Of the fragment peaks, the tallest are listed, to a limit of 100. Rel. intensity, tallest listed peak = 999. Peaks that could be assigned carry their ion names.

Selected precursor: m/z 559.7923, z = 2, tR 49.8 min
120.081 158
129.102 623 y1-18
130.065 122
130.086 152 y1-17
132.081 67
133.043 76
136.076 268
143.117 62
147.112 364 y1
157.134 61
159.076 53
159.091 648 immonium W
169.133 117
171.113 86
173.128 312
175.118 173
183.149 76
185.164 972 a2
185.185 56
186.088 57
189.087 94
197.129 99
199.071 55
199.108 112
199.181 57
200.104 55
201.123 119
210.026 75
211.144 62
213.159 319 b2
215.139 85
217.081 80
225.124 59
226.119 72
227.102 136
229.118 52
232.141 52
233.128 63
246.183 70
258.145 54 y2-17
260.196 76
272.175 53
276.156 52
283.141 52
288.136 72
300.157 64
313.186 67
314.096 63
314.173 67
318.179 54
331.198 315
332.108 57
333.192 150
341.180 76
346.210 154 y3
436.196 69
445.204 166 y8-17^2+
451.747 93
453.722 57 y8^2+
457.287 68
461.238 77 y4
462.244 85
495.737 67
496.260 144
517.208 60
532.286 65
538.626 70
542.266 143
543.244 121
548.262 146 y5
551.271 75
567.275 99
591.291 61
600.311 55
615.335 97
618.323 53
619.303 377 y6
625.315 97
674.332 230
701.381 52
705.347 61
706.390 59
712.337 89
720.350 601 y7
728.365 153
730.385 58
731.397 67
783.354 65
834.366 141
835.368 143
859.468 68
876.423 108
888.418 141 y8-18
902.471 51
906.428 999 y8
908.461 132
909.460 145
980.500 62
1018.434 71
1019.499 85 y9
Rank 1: VIWTASDAQK
Confidence: 99%
Calculated monoisotopic mass: 1117.5768 Da | Precursor mass error: -6.0 ppm | Share of listed intensity explained: 44% | From protein: Geranylgeranyl transferase type-2 subunit alpha (Rabggta, G3HDD1) | Location: 320-329

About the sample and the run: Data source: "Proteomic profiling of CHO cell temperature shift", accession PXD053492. This sample is of Cricetulus griseus origin. Conditions of this sample: strain: CHO-K1 (monoclonal antibody producing); material: cells; medium: SFM-II; treatment: 37 °C (no shift). The digestion used trypsin. These are HCD spectra acquired on Orbitrap Eclipse.